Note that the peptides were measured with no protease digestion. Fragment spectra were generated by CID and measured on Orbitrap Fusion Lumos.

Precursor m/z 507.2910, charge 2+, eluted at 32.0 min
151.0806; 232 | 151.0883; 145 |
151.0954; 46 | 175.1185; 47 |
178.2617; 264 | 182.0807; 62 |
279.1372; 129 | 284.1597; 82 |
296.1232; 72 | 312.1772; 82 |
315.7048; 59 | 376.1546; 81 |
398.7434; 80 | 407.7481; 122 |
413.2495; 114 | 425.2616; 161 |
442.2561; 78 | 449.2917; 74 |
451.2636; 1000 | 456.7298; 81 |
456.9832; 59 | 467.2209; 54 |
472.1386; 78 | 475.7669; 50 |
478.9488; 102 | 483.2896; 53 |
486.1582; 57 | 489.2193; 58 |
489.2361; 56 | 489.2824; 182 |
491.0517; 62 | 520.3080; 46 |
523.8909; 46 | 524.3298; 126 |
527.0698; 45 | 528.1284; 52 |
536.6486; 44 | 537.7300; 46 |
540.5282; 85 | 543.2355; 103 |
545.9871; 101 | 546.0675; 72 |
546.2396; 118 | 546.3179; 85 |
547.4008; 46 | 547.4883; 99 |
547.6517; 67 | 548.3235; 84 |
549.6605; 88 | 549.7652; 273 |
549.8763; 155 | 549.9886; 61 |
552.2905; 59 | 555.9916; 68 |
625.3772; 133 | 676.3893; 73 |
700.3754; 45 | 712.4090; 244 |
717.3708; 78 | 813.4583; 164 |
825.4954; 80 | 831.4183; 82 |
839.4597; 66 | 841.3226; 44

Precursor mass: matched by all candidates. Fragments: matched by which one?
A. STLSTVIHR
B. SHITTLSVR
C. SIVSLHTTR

STLSTVIHR, listed as A.

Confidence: confident
Peak labels:
712.4090: y6
425.2616: y3
625.3772: y5
524.3298: y4
413.2495: y7^2
284.1597: b3-H2O
312.1772: y2
825.4954: y7
839.4597: b8
175.1185: y1